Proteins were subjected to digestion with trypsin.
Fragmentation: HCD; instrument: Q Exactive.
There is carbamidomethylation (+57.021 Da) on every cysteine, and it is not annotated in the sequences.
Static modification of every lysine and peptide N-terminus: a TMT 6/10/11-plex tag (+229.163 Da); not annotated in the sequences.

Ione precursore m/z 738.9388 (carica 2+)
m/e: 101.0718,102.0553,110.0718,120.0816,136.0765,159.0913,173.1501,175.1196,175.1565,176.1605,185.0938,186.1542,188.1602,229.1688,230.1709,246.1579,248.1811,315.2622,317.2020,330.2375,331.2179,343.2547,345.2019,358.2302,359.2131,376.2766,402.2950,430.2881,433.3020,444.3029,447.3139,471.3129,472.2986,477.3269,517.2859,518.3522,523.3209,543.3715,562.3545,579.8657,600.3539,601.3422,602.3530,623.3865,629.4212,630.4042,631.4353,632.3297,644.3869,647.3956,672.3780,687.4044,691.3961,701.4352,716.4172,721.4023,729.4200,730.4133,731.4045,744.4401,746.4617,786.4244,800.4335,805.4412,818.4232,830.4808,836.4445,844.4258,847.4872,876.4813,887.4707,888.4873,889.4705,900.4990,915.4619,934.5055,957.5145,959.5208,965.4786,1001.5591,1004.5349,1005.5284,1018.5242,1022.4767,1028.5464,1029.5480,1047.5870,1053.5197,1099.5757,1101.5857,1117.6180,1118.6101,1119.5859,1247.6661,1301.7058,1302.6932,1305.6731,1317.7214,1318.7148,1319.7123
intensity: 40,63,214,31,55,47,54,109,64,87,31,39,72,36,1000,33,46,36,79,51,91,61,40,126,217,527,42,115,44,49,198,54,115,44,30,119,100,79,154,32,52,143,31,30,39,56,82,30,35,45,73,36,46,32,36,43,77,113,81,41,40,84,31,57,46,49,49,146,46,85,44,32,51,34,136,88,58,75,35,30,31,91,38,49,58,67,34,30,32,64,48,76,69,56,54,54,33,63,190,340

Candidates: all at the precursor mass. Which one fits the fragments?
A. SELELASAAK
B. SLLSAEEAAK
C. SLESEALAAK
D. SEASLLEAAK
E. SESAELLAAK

Candidate B. Count the b and y ions that match: 6 for A, 15 for B, 9 for C, 9 for D and 7 for E.

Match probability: 0.99
Annotation: immonium E 102.0553; cleaved tag 230.1709; b1 317.2020; y1 376.2766; a2 402.2950; b2 430.2881; y2 447.3139; y3 518.3522; b3 543.3715; b4 630.4042; y4 647.3956; b5 701.4352; p-17^2 730.4133; b6 830.4808; y6 847.4872; y7 934.5055; b7 959.5208; y8 1047.5870; b9 1101.5857